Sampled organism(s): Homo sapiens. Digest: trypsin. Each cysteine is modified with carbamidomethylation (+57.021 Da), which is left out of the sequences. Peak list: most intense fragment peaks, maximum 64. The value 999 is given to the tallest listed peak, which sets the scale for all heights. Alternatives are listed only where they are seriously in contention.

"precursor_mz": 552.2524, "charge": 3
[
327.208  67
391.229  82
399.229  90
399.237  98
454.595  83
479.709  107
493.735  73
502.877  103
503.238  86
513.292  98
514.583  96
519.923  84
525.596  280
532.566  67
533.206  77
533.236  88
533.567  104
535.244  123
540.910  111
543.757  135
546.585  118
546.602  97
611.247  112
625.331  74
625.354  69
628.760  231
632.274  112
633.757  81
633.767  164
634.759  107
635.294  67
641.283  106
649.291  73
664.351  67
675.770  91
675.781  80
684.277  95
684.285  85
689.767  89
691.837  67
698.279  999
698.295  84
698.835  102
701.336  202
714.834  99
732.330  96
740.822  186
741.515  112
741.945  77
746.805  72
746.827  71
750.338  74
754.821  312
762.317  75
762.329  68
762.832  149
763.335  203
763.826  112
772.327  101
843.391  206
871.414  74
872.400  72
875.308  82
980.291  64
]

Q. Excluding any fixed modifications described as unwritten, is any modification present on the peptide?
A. Reportable modification: yes; phosphorylation on Y7 and phosphorylation on Y8.

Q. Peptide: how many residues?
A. Length: 11 residues.

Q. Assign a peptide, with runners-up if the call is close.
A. RIEPQRY(ph)Y(ph)ELK
Reliability: near certain, 99%

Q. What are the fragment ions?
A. b3 = 399.237; b7-H2O^2+ = 503.238; y8^2+ = 628.760; y4 = 632.274; b8^2+ = 633.757; y9-H2O^2+ = 684.277; b9-NH3^2+ = 689.767; b9^2+ = 698.279; y10-H2O^2+ = 740.822; b10^2+ = 754.821

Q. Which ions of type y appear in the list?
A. y4 and y8.

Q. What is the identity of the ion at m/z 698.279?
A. m/z 698.279 is identified as b9^2+, representing the first 9 residues (RIEPQRYYE), charge 2+.

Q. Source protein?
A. Smad nuclear-interacting protein 1 (SNIP1, Q8TAD8), residues 343 to 353.

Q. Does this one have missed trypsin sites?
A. 2 found, after R1 and R6.